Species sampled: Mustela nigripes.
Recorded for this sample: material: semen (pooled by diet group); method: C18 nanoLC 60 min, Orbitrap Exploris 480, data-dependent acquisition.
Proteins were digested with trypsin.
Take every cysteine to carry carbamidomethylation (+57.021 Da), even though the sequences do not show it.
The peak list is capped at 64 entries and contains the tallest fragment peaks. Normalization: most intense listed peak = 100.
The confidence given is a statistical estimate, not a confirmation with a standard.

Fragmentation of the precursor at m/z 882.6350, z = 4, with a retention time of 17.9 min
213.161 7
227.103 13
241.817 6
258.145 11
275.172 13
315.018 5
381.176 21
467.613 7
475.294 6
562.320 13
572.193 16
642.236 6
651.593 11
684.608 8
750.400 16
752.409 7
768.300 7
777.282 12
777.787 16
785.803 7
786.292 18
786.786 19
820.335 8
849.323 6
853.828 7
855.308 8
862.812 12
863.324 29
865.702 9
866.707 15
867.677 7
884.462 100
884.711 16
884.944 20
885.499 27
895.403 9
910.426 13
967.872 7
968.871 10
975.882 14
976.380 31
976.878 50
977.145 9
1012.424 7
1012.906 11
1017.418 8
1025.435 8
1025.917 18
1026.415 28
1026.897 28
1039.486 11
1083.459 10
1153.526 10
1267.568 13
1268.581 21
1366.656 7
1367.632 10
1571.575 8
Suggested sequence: CSHDAAMSQNHQDSPGPEVIVNN[Deamidated]QCSTSSLQK
Est. probability: 40%
Also possible: CSHDAAMSQNHQDSPGPEVIVNNQ[Deamidated]CSTSSLQK, probability 40%; CSHDAAMSQNHQDSPGPEVIVN[Deamidated]NQCSTSSLQK, probability 5%
Source protein: A-kinase anchor protein 4 (AKAP4, A0A8U0MUB6)
Protein positions: 734-765
Peak annotations, assuming the first:
750.400	y7
1267.568	y11
275.172	y2
562.320	y5
910.426	y8
258.145	y2-NH3
1153.526	y10
853.828	b16-NH3²⁺
1366.656	y12
642.236	b6
475.294	y4